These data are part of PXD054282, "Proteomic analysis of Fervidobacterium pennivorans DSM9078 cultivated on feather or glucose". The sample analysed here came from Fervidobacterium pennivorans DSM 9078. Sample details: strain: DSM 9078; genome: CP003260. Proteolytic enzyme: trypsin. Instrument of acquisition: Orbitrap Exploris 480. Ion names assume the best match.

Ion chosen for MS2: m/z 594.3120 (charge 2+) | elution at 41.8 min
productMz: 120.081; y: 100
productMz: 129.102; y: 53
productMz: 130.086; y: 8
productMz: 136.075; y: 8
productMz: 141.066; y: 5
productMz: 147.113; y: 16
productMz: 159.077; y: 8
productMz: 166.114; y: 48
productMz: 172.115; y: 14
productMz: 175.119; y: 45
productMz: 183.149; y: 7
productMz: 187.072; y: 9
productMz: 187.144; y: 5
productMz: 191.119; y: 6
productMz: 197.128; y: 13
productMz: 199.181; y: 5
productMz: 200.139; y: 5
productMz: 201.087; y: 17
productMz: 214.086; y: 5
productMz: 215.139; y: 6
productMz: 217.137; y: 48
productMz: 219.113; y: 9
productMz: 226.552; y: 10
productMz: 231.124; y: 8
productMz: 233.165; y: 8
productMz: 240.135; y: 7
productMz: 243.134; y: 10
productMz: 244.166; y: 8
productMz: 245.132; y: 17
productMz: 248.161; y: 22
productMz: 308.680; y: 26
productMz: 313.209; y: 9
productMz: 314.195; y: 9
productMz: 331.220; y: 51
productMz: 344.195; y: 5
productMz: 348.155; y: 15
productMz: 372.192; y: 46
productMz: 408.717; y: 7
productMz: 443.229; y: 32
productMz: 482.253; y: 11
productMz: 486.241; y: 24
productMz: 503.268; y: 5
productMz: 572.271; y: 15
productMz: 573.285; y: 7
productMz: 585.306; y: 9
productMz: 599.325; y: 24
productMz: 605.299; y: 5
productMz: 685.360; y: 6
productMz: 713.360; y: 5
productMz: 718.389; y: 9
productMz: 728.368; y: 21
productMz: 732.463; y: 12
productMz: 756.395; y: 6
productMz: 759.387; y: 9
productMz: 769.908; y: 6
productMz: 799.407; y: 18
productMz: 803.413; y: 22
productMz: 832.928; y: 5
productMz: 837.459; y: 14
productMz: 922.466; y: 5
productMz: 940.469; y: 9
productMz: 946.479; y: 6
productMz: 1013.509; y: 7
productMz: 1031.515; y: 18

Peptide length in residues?
A total of 10 residues.

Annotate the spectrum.
y1: 175.119
y2: 331.220
y4: 503.268
y5++: 308.680
y7++: 408.717
y8++: 482.253
b3: 372.192
b4: 443.229
b5: 572.271
b6: 685.360
b9: 1013.509
y2-H2O: 313.209
y2-NH3: 314.195
y4-NH3: 486.241
y5-NH3: 599.325
y6-NH3: 728.368
y7-NH3: 799.407
y8-NH3: 946.479
a2: 197.128
a3: 344.195
p-H2O++: 585.306
internal FA-CO: 191.119
internal AE: 201.087
internal EL-CO: 215.139
internal FA: 219.113
internal EL: 243.134
internal FAE: 348.155
imm. F: 120.081

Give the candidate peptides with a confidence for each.
[Gln->pyro-Glu]-QIFAELGDRR - 99%

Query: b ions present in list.
b3, b4, b5, b6 and b9.